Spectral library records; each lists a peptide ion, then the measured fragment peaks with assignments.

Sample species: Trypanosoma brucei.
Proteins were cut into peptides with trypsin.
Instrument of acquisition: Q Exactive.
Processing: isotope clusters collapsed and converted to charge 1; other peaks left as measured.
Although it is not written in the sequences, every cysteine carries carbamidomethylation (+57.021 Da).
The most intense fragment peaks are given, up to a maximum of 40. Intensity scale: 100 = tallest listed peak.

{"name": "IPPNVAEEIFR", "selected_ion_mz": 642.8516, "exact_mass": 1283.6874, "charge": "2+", "ions": [[120.081,100,"imm F"],[173.129,86],[835.437,64],[1171.612,63,"y10"],[201.124,63],[249.124,57],[767.351,51],[607.321,49],[1074.561,47,"y9"],[984.566,42],[1009.479,42],[272.176,39],[277.119,36],[688.364,35],[175.119,34,"y1"],[472.290,30],[1083.545,29],[880.438,29],[136.076,28],[199.181,25],[227.175,24],[298.213,23],[129.103,23],[185.165,22],[221.129,22],[213.160,20],[982.504,17],[110.072,17],[435.273,16,"y3"],[1089.568,15],[983.536,15],[133.043,15],[159.092,14],[183.150,14,"a2"],[764.399,14,"y6"],[406.161,13],[284.161,13],[300.195,12],[1327.700,12],[147.113,12]]}
Posterior probability: 0.99